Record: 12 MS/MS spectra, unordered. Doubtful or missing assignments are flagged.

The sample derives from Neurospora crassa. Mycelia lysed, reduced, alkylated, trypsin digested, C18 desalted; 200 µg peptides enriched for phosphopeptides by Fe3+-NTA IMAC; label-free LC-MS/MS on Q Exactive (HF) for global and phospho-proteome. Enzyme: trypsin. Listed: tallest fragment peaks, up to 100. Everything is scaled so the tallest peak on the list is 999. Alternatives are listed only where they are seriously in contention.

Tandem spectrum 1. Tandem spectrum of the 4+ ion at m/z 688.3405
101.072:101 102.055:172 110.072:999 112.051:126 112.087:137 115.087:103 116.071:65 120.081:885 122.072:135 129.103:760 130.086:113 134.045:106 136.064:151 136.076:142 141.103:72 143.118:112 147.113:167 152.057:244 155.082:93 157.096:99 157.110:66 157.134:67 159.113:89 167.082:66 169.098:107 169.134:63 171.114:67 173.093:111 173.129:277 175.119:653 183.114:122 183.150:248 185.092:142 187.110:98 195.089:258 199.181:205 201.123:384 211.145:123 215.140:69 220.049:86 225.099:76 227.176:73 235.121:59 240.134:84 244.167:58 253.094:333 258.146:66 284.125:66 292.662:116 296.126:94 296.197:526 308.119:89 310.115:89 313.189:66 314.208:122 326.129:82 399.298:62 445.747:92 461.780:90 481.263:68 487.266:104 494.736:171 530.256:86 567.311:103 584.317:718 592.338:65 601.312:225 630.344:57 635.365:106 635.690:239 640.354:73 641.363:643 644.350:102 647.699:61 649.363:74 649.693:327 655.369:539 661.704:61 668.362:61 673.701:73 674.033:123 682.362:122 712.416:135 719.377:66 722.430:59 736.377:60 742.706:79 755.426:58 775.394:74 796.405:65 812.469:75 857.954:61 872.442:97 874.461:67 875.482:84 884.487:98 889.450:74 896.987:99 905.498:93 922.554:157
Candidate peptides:
1. LSLIPSEES[Phospho]PSKMDFSPIKPPQSR (confidence 0.65)
2. LSLIPS[Phospho]EESPSKMDFSPIKPPQSR (confidence 0.20)
The doubt is over which residue is modified.
Taxon: Neurospora crassa
What each peak is under the best match:
175.119 → y1
487.266 → y4
584.317 → y5
292.662 → y5^2
712.416 → y6
922.554 → y8
461.780 → y8^2
857.954 → y15^2
201.123 → b2
314.208 → b3
157.110 → y1-H2O
183.114 → b2-H2O
296.197 → b3-H2O
173.129 → a2
313.189 → int PSK
101.072 → immonium Q
102.055 → immonium E
112.087 → immonium R-NH3
120.081 → immonium F

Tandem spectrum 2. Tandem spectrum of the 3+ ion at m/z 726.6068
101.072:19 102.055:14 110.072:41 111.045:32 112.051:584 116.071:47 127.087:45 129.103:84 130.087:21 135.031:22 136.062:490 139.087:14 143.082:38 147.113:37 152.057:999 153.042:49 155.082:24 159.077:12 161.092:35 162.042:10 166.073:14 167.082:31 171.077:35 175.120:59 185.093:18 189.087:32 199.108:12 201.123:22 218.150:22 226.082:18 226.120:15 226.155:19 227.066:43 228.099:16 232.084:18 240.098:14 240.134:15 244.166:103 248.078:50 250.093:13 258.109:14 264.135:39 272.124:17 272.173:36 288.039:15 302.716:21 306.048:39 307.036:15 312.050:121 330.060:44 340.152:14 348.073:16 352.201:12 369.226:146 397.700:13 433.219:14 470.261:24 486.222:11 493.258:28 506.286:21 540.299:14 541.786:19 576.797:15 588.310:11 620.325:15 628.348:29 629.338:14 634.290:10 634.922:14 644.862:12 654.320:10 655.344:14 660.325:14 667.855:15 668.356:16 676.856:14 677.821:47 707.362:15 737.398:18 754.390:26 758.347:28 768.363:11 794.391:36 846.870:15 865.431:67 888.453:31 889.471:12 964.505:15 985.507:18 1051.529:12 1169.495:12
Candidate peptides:
1. STTGS[Phospho]DS[Phospho]DDTSVASSNHPPR (confidence 0.15)
2. STT[Phospho]GS[Phospho]DSDDTSVASSNHPPR (confidence 0.15)
3. STT[Phospho]GSDS[Phospho]DDTSVASSNHPPR (confidence 0.15)
4. S[Phospho]TTGS[Phospho]DSDDTSVASSNHPPR (confidence 0.15)
The doubt is over which residue is modified.
What each peak is under the best match:
175.120 → y1
272.173 → y2
369.226 → y3
506.286 → y4
620.325 → y5
707.362 → y6
794.391 → y7
397.700 → y7^2
865.431 → y8
433.219 → y8^2
964.505 → y9
1051.529 → y10
576.797 → y11^2
189.087 → b2
352.201 → y3-NH3
171.077 → b2-H2O
272.124 → b3-H2O
161.092 → a2
110.072 → immonium H

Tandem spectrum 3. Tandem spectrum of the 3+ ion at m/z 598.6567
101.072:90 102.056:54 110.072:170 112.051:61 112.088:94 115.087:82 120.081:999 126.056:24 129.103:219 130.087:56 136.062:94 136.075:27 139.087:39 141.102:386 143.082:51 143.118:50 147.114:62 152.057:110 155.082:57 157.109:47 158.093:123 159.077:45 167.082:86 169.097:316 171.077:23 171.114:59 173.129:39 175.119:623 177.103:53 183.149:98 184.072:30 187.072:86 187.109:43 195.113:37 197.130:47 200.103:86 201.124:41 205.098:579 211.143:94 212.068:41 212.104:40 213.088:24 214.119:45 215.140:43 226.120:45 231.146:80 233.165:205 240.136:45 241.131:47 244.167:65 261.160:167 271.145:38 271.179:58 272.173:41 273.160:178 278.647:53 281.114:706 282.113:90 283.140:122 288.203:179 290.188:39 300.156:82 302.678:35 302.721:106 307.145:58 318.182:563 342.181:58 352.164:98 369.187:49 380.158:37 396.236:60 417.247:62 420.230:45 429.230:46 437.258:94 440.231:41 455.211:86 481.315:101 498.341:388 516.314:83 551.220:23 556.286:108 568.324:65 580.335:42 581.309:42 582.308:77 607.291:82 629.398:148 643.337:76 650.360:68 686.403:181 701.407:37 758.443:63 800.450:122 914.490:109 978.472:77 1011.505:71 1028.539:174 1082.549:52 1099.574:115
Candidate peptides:
1. ARS[Phospho]VILTSQELVEIR (confidence 0.70)
2. ARSVILT[Phospho]SQELVEIR (confidence 0.15)
3. ARSVILTS[Phospho]QELVEIR (confidence 0.05)
The doubt is over which residue is modified.
Taxon: Neurospora crassa
What each peak is under the best match:
175.119 → y1
288.203 → y2
417.247 → y3
516.314 → y4
629.398 → y5
758.443 → y6
607.291 → b5
157.109 → y1-H2O
158.093 → y1-NH3
271.179 → y2-NH3
396.236 → b4-H3PO4
101.072 → immonium Q
102.056 → immonium E
112.088 → immonium R-NH3

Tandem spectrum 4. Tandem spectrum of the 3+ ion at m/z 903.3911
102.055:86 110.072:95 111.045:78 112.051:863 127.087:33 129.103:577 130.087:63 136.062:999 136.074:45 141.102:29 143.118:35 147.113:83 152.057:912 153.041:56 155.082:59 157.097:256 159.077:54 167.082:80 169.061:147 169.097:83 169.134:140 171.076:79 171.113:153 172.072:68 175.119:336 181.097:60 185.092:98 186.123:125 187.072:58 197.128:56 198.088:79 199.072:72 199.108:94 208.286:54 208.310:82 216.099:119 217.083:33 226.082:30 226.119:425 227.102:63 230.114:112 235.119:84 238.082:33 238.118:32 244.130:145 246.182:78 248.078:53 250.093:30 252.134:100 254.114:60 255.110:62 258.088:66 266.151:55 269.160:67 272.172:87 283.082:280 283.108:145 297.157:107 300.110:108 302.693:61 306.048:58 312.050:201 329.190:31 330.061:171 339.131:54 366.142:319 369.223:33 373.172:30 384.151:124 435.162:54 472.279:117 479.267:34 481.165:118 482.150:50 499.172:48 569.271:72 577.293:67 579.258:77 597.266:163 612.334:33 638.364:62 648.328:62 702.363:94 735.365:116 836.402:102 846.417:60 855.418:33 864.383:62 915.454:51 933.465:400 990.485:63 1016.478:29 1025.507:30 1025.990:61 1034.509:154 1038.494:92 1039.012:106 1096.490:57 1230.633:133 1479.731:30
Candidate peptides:
1. EGNTDPSSTSHPTS[Phospho]PVTPTSASSLDR (confidence 0.55)
2. EGNTDPS[Phospho]STSHPTSPVTPTSASSLDR (confidence 0.10)
3. EGNTDPSS[Phospho]TSHPTSPVTPTSASSLDR (confidence 0.10)
4. EGNTDPSSTS[Phospho]HPTSPVTPTSASSLDR (confidence 0.05)
The doubt is over which residue is modified.
What each peak is under the best match:
175.119 → y1
577.293 → y5
648.328 → y6
735.365 → y7
836.402 → y8
933.465 → y9
1034.509 → y10
1230.633 → y12
1096.490 → y21^2
187.072 → b2
915.454 → y9-H2O
169.061 → b2-H2O
283.108 → b3-H2O
384.151 → b4-H2O
499.172 → b5-H2O
102.055 → a1
159.077 → a2
110.072 → immonium H

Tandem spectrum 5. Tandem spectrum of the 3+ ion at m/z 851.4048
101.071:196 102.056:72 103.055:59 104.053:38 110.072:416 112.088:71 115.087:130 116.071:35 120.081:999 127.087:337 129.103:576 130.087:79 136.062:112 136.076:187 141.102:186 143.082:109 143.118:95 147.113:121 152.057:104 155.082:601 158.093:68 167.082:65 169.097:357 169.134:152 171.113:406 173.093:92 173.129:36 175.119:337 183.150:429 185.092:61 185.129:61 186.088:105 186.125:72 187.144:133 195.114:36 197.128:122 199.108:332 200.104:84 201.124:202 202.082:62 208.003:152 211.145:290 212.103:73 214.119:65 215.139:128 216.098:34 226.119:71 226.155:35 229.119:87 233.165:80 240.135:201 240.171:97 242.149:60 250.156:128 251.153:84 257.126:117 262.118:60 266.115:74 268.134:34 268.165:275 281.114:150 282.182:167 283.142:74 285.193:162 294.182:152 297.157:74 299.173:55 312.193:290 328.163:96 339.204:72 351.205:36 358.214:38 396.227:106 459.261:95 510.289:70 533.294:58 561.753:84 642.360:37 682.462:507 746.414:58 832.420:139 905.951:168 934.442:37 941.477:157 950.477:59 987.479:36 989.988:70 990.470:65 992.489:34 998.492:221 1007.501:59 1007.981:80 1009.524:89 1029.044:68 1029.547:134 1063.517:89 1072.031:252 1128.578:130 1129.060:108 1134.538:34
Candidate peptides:
1. TPLFNAFSQARPDS[Phospho]GHGRPTTSK (confidence 0.65)
2. TPLFNAFS[Phospho]QARPDSGHGRPTTSK (confidence 0.20)
The doubt is over which residue is modified.
Taxon: Neurospora crassa
What each peak is under the best match:
147.113 → y1
533.294 → y5
746.414 → y7
199.108 → b2
312.193 → b3
459.261 → b4
129.103 → y1-H2O
130.087 → y1-NH3
1009.524 → y10-H3PO4
832.420 → y16-H3PO4^2
905.951 → y17-H3PO4^2
941.477 → y18-H3PO4^2
998.492 → y19-H3PO4^2
1072.031 → y20-H3PO4^2
1128.578 → y21-H3PO4^2
294.182 → b3-H2O
171.113 → a2
358.214 → int PLF
101.071 → immonium Q
110.072 → immonium H
112.088 → immonium R-NH3
120.081 → immonium F

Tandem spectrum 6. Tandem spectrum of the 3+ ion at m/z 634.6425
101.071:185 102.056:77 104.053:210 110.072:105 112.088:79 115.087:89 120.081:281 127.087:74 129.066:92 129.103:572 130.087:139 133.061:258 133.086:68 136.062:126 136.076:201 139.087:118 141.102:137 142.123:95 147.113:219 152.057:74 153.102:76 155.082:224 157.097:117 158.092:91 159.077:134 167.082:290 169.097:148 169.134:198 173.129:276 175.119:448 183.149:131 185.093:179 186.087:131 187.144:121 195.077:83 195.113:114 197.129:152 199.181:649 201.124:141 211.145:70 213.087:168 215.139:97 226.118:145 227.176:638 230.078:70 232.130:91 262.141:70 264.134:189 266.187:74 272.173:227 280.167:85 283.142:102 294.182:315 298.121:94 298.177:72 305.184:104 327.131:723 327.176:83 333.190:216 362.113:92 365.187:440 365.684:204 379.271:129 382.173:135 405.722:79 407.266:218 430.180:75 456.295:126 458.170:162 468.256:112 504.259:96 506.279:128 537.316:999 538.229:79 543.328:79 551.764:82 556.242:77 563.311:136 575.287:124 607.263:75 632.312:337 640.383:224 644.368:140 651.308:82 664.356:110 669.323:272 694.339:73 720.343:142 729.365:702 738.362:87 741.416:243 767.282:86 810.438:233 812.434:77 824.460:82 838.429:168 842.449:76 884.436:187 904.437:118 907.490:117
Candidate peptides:
1. S[Phospho]NSDLGLPPVIPGAGNGTR (confidence 0.80)
2. SNS[Phospho]DLGLPPVIPGAGNGTR (confidence 0.15)
The doubt is over which residue is modified.
Taxon: Neurospora crassa
What each peak is under the best match:
175.119 → y1
333.190 → y3
504.259 → y5
575.287 → y6
632.312 → y7
729.365 → y8
365.187 → y8^2
842.449 → y9
158.092 → y1-NH3
644.368 → y14-H2O^2
556.242 → b6-H3PO4
669.323 → b7-H3PO4
112.088 → immonium R-NH3

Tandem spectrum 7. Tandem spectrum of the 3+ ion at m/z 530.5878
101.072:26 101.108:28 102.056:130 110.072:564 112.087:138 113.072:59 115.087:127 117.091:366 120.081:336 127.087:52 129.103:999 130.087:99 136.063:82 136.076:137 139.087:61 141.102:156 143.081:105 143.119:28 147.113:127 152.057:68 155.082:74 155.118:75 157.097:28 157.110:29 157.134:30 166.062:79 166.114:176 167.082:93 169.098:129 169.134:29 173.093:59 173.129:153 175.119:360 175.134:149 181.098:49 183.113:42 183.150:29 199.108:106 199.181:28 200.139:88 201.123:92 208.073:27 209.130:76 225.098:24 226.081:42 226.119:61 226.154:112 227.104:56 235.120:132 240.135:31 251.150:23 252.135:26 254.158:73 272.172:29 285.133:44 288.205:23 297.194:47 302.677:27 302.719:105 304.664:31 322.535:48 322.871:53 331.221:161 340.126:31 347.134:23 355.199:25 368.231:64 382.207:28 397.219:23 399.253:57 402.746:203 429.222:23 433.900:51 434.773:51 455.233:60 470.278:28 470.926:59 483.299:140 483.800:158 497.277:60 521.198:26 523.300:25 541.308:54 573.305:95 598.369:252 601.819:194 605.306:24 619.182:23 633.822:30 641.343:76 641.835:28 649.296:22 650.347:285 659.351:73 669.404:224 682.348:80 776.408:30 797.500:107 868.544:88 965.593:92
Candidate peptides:
1. KPGS[Phospho]M[Oxidation]SLSFLDRR (confidence 0.95)
Modifications: phosphorylation on S4 and oxidation on M5; Elemental formula: C64H109N20O23PS; Taxon: Neurospora crassa; Order not shown by the fragments: K1-P2, G3-M5, S6-L7, S8-D11
What each peak is:
175.119 → y1
331.221 → y2
166.114 → y2^2
397.219 → y6^2
497.277 → y8^2
226.154 → b2
157.110 → y1-H2O
429.222 → y3-NH3
776.408 → y6-NH3
605.306 → y10-H3PO4^2
633.822 → y11-H3PO4^2
682.348 → y12-H3PO4^2
209.130 → b2-NH3
101.108 → a1
112.087 → immonium R-NH3
120.081 → immonium F

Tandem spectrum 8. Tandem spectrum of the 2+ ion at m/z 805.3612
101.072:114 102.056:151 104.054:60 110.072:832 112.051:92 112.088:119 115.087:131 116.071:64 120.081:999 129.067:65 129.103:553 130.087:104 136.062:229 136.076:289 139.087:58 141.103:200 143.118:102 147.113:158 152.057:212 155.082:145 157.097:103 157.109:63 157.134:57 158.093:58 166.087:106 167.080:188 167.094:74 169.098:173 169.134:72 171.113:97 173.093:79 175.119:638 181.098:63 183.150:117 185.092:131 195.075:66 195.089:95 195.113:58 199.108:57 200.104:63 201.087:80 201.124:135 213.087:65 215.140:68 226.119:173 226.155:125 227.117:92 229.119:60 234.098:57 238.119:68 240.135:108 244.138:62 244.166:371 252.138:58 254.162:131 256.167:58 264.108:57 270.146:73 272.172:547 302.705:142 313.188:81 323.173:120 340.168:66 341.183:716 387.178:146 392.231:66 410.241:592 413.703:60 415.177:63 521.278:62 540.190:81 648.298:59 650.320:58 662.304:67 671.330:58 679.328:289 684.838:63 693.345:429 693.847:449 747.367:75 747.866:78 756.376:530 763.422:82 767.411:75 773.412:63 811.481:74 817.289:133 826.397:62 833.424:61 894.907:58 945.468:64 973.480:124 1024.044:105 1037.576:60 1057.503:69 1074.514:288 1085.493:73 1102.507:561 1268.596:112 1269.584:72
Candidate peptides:
1. RAHAQDFFEPS[Phospho]PK (confidence 0.99)
Modifications: phosphorylation on S11; Elemental formula: C69H101N20O23P; Taxon: Neurospora crassa; Order not shown by the fragments: R1-D6, F8-E9, P10-S11
What each peak is:
147.113 → y1
244.166 → y2
679.328 → b6
340.168 → b6^2
826.397 → b7
413.703 → b7^2
1102.507 → b9
129.103 → y1-H2O
130.087 → y1-NH3
226.155 → y2-H2O
313.188 → y3-H3PO4
410.241 → y4-H3PO4
833.424 → y7-H3PO4
662.304 → b6-NH3
1074.514 → a9
756.376 → p-H3PO4^2
101.072 → immonium Q
102.056 → immonium E
110.072 → immonium H
112.088 → immonium R-NH3
120.081 → immonium F

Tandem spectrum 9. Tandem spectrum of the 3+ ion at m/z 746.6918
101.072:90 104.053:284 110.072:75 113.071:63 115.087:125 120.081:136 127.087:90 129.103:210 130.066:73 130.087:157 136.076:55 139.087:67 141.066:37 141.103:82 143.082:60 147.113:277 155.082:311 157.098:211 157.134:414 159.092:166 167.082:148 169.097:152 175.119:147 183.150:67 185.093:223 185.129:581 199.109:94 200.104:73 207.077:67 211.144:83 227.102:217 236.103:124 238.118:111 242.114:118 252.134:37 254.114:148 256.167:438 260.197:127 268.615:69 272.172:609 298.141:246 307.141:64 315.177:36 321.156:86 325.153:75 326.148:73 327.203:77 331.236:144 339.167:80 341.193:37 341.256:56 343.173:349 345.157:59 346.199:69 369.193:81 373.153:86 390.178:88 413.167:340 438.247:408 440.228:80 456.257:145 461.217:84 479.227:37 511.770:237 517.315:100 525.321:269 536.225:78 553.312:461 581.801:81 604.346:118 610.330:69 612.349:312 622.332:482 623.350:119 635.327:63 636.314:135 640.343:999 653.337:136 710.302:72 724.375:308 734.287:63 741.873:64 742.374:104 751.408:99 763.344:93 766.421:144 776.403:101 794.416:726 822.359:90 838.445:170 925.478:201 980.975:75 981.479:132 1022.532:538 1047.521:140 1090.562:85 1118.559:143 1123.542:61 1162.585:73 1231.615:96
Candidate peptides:
1. RGEPISPGPSS[Phospho]APSSFSWAIK (confidence 0.60)
2. RGEPISPGPS[Phospho]SAPSSFSWAIK (confidence 0.35)
The doubt is over which residue is modified.
Taxon: Neurospora crassa
What each peak is under the best match:
147.113 → y1
260.197 → y2
331.236 → y3
517.315 → y4
604.346 → y5
751.408 → y6
838.445 → y7
925.478 → y8
1022.532 → y9
511.770 → y9^2
343.173 → b3
440.228 → b4
553.312 → b5
640.343 → b6
794.416 → b8
129.103 → y1-H2O
130.087 → y1-NH3
1162.585 → y11-H3PO4
581.801 → y11-H3PO4^2
326.148 → b3-NH3
622.332 → b6-H2O
776.403 → b8-H2O
1047.521 → b11-H3PO4
1118.559 → b12-H3PO4
315.177 → a3
612.349 → a6
766.421 → a8
242.114 → int SPG
252.134 → int PGP
339.167 → int SPGP
345.157 → int SWA
120.081 → immonium F
159.092 → immonium W

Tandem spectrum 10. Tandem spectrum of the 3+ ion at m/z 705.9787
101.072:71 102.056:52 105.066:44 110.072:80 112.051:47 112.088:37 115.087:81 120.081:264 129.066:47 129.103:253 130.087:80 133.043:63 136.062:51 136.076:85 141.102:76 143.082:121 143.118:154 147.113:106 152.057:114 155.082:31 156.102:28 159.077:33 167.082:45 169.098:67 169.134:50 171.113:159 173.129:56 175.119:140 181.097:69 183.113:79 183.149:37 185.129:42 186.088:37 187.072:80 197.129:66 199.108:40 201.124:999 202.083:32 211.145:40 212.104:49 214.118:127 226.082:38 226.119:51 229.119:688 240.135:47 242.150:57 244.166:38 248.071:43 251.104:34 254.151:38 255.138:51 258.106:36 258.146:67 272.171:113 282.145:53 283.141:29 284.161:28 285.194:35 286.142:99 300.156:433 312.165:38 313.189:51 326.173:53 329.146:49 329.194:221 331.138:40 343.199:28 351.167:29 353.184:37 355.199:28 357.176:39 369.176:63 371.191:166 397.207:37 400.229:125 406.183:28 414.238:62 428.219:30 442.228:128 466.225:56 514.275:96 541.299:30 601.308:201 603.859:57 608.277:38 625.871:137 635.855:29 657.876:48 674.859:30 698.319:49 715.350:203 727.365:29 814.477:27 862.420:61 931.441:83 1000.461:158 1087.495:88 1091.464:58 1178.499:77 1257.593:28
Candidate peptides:
1. DLAAAVEGLSC[Carbamidomethyl]S[Phospho]FNSNAGPR (confidence 0.95)
Modifications: carbamidomethylation on C11 and phosphorylation on S12; Elemental formula: C84H135N26O34PS; Taxon: Neurospora crassa; Order not shown by the fragments: D1-L2, E7-G8, L9-S12
What each peak is:
175.119 → y1
272.171 → y2
329.194 → y3
400.229 → y4
514.275 → y5
601.308 → y6
715.350 → y7
862.420 → y8
229.119 → b2
300.156 → b3
371.191 → b4
442.228 → b5
541.299 → b6
727.365 → b8
312.165 → y3-NH3
698.319 → y7-NH3
931.441 → y9-H3PO4
466.225 → y9-H3PO4^2
1091.464 → y10-H3PO4
1178.499 → y11-H3PO4
282.145 → b3-H2O
353.184 → b4-H2O
201.124 → a2
343.199 → a4
414.238 → a5
101.072 → int AG-CO
115.087 → int AA-CO
129.066 → int AG
143.082 → int AA
143.118 → int AV-CO
155.082 → int GP
159.077 → int EG-CO
171.113 → int AV
185.129 → int LA
186.088 → int NA
187.072 → int EG
202.083 → int NS
214.118 → int AAA
226.119 → int AGP
240.135 → int GLS-H2O
242.150 → int AAV
248.071 → int SC[Carbamidomethyl]
258.146 → int GLS
286.142 → int VEG
313.189 → int AAAV
357.176 → int AVEG
102.056 → immonium E
112.088 → immonium R-NH3
120.081 → immonium F
133.043 → immonium C(cam)

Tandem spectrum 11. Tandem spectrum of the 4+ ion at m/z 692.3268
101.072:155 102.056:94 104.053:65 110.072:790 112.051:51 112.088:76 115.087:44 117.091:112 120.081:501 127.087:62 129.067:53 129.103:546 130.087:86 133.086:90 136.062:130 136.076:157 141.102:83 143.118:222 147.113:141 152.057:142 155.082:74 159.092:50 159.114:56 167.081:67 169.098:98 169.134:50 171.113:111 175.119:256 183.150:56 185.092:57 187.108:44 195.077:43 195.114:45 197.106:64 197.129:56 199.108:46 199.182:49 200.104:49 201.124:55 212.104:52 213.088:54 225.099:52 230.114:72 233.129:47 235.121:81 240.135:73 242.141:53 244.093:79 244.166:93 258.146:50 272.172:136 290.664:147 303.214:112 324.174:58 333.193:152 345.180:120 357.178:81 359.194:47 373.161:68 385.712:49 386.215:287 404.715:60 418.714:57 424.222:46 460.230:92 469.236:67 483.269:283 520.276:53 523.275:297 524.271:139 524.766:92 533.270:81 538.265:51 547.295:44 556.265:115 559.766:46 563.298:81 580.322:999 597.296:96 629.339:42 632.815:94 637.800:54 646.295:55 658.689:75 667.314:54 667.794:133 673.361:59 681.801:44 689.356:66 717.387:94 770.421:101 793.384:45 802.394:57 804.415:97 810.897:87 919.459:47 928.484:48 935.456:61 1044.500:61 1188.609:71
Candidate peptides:
1. TQRHPS[Phospho]FTQQAIQDLMSHPPPNR (confidence 0.90)
2. TQRHPSFT[Phospho]QQAIQDLMSHPPPNR (confidence 0.05)
The doubt is over which residue is modified.
Modifications: phosphorylation on S6; Elemental formula: C115H181N38O38PS; Taxon: Neurospora crassa; Order not shown by the fragments: T1-Q2, P5-A11, I12-D14, P20-N22
What each peak is under the best match:
175.119 → y1
483.269 → y4
242.141 → y4^2
580.322 → y5
290.664 → y5^2
717.387 → y6
359.194 → y6^2
804.415 → y7
935.456 → y8
524.766 → y9^2
230.114 → b2
386.215 → b3
523.275 → b4
681.801 → b11^2
563.298 → y5-NH3
637.800 → y11-NH3^2
212.104 → b2-H2O
213.088 → b2-NH3
689.356 → b6-H3PO4
345.180 → b6-H3PO4^2
418.714 → b7-H3PO4^2
469.236 → b8-H3PO4^2
533.270 → b9-H3PO4^2
597.296 → b10-H3PO4^2
632.815 → b11-H3PO4^2
810.897 → b14-H3PO4^2
195.114 → int PP
200.104 → int QA
225.099 → int SH
235.121 → int HP
244.093 → int QD
357.178 → int IQD
101.072 → immonium Q
104.053 → immonium M
110.072 → immonium H
112.088 → immonium R-NH3
120.081 → immonium F

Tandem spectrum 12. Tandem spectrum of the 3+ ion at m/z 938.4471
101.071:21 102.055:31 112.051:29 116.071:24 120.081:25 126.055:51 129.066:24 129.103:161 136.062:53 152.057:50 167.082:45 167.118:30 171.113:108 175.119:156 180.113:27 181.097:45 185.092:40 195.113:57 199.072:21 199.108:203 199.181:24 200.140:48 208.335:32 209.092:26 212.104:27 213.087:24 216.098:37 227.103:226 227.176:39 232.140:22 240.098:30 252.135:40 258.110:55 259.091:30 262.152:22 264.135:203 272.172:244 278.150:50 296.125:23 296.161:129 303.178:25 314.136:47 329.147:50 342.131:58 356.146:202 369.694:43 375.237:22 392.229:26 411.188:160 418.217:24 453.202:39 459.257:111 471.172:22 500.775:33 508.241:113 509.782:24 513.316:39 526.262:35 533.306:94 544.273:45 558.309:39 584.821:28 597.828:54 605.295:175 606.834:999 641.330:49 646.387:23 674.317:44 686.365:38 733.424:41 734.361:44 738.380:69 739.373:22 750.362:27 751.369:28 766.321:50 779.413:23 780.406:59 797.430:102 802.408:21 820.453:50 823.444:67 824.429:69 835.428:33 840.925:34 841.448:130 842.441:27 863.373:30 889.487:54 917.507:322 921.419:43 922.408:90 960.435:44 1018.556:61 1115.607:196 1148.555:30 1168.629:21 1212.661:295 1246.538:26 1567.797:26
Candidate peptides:
1. SSTAKS[Phospho]PPPPTDPEEPPTPSSIGTSIR (confidence 0.65)
2. SS[Phospho]TAKSPPPPTDPEEPPTPSSIGTSIR (confidence 0.10)
3. S[Phospho]STAKSPPPPTDPEEPPTPSSIGTSIR (confidence 0.10)
4. SST[Phospho]AKSPPPPTDPEEPPTPSSIGTSIR (confidence 0.05)
The doubt is over which residue is modified.
Taxon: Neurospora crassa
What each peak is under the best match:
175.119 → y1
375.237 → y3
533.306 → y5
646.387 → y6
733.424 → y7
820.453 → y8
917.507 → y9
459.257 → y9^2
1018.556 → y10
509.782 → y10^2
1115.607 → y11
558.309 → y11^2
1212.661 → y12
606.834 → y12^2
1567.797 → y15
1246.538 → b12
500.775 → y10-H2O^2
597.828 → y12-H2O^2
258.110 → b3-H2O
329.147 → b4-H2O
544.273 → b6-H3PO4
641.330 → b7-H3PO4
738.380 → b8-H3PO4
369.694 → b8-H3PO4^2
835.428 → b9-H3PO4
418.217 → b9-H3PO4^2
1148.555 → b12-H3PO4
167.082 → int PS-H2O
167.118 → int PP-CO
171.113 → int IG
181.097 → int PT-H2O
185.092 → int PS
195.113 → int PP
199.108 → int PT
200.140 → int AK
209.092 → int PE-H2O
213.087 → int DP
227.103 → int PE
259.091 → int EE
278.150 → int PPT-H2O
296.125 → int PTD-H2O
296.161 → int PPT
314.136 → int PTD
342.131 → int DPE
356.146 → int PEE
411.188 → int PPTD
453.202 → int PEEP
471.172 → int DPEE
508.241 → int PPPTD
605.295 → int PPPPTD
102.055 → immonium E